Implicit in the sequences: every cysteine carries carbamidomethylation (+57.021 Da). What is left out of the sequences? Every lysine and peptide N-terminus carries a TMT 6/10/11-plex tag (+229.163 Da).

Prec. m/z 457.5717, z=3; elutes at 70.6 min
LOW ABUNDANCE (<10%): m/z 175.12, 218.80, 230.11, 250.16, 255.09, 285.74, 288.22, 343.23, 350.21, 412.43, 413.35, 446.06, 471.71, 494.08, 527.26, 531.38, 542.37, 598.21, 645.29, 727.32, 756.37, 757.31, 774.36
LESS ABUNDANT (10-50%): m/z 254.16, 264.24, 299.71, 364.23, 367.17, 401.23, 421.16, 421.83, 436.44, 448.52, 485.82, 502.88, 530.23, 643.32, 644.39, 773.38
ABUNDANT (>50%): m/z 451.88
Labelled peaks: 175.12 (y1 +R), 288.22 (y2 +L), 401.23 (y3 +I), 530.23 (y4 +E), 644.39 (y5 +N), 773.38 (y6 +E), 502.88 (y8²⁺ +CA), 367.17 (b1 +H), 527.26 (b2 +C), 264.24 (b2²⁺), 598.21 (b3 +A), 299.71 (b3²⁺), 727.32 (b4 +E), 364.23 (b4²⁺), 421.16 (b5²⁺ +N), 485.82 (b6²⁺ +E), 542.37 (b7²⁺ +I), 756.37 (y6-NH3), 451.88 (precursor-H2O³⁺), 531.38 (y4 13C), 645.29 (y5 13C), 757.31 (y6-NH3 13C), 774.36 (y6 13C)
Putative peptide: HCAENEILR
Confidence: near certain
Other possibilities: -
Elemental formula: C54[13C]4H96N17[15N]O18S | Error: -3.1 ppm | Share of listed intensity explained: 76% | Bond coverage: 8 of 8 | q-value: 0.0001 | Protein: Nicotinamide N-methyltransferase (Nnmt, A0ABK0M0V0) | Protein's organism: Rattus norvegicus | Neutral mass: 1369.693 Da | Order not shown by the fragments: none

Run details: organism=Rattus norvegicus. Sample conditions: strain: Han Wistar (RjHan:WI); time: 12 weeks on diet; diet: CDAA and CSAA animals mixed in one TMT plex. Protease used: trypsin. Recorded with CID fragmentation (instrument: Orbitrap Fusion Lumos). Fragment m/z values are accurate only to about 0.5.